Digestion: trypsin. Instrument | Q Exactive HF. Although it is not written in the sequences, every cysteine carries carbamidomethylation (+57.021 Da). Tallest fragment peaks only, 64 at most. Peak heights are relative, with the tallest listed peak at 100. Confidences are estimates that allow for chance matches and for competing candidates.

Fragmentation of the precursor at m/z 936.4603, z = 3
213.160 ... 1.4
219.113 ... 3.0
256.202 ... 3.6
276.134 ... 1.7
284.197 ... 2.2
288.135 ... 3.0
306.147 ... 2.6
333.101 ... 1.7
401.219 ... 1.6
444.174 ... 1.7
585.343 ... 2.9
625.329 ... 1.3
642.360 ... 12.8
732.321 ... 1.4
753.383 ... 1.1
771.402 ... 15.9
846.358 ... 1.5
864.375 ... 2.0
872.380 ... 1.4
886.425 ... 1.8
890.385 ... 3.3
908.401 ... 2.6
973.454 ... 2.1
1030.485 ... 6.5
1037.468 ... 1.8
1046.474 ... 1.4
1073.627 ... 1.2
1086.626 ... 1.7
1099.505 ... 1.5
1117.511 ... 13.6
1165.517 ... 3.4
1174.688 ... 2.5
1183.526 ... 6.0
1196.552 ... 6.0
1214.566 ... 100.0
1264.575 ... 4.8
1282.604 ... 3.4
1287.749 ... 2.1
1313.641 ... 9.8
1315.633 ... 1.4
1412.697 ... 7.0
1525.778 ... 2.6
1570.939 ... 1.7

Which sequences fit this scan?
AFSIDDTGTFQVIVVPSGSDEGPALER
Probability correct: 0.99
Close rivals: n/a

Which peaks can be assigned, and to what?
213.160 int(VI) | 219.113 b2 | 276.134 int(FQ) | 288.135 b3-H2O | 306.147 b3 | 401.219 b4-H2O | 444.174 int(PSGSD) | 585.343 y5 | 625.329 y6-NH3 | 642.360 y6 | 732.321 b7-H2O | 753.383 y7-H2O | 771.402 y7 | 886.425 y8 | 890.385 b9-H2O | 908.401 b9 | 973.454 y9 | 1030.485 y10 | 1037.468 b10-H2O | 1099.505 y11-H2O | 1117.511 y11 | 1165.517 b11-H2O | 1183.526 b11 | 1196.552 y12-H2O | 1214.566 y12 | 1264.575 b12-H2O | 1282.604 b12 | 1313.641 y13 | 1412.697 y14 | 1525.778 y15

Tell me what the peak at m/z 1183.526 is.
m/z 1183.526 is identified as b11, representing the first 11 residues (AFSIDDTGTFQ), charge 1+.

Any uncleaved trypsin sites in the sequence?
The peptide contains none.

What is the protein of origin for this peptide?
Collagen alpha-6(VI) chain (Col6a6, Q8C6K9), residues 1908 to 1934.

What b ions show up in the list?
b2, b3, b9, b11 and b12.